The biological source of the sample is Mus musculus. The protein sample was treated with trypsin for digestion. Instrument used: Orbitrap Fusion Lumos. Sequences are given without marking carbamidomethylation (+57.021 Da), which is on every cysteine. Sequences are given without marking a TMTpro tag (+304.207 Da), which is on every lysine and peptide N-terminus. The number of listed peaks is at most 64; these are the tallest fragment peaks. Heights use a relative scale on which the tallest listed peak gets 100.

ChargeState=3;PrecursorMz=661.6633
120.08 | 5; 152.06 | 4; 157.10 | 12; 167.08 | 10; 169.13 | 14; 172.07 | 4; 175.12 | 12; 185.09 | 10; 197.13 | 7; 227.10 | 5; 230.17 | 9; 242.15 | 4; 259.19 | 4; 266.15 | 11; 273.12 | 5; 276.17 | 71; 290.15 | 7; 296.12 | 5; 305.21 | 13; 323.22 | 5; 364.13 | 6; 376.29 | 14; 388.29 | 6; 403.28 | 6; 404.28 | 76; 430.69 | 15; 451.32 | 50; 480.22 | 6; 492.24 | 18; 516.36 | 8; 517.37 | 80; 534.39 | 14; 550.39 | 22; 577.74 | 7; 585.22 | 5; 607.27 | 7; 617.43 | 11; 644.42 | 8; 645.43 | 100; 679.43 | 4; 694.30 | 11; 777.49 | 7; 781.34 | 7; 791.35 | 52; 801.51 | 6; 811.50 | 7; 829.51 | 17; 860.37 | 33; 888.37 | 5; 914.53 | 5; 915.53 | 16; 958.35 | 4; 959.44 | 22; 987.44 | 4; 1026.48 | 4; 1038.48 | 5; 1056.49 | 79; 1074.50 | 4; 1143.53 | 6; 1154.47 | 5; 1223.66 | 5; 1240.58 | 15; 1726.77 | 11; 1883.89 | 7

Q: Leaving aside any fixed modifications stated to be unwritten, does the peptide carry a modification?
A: The answer is yes: phosphorylation on S8.

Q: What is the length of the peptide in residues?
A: The peptide is 15 residues long.

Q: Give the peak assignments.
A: 175.12: y1 +R; 276.17: y2 +T; 492.24: y4 +TD; 607.27: y5 +D; 694.30: y6 +S; 791.35: y7 +P; 958.35: y8 +S(+79.97); 1154.47: y10 +PV; 577.74: y10(2+); 404.28: b1 +V; 517.37: b2 +L; 645.43: b3 +Q; 829.51: b5 +PS; 860.37: y8-H3PO4; 430.69: y8-H3PO4(2+); 959.44: y9-H3PO4; 480.22: y9-H3PO4(2+); 1056.49: y10-H3PO4; 1143.53: y11-H3PO4; 1240.58: y12-H3PO4; 811.50: b5-H2O; 376.29: a1; 617.43: a3; 801.51: a5; 157.10: internal-PS-CO; 167.08: internal-PS-H2O; 169.13: internal-PV-CO; 185.09: internal-PS; 197.13: internal-PV; 242.15: internal-LQ; 364.13: internal-PVS(+79.97); 305.21: cleaved tag

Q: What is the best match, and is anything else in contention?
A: VLQPSPVS(+79.97)PSDTDTR (confidence 99%)

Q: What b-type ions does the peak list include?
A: b1, b2, b3 and b5.

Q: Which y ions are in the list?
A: y1, y2, y4, y5, y6, y7, y8 and y10.

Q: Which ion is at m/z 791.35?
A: m/z 791.35 is assigned as y7, that is, the last 7 residues (PSDTDTR), charge 1+.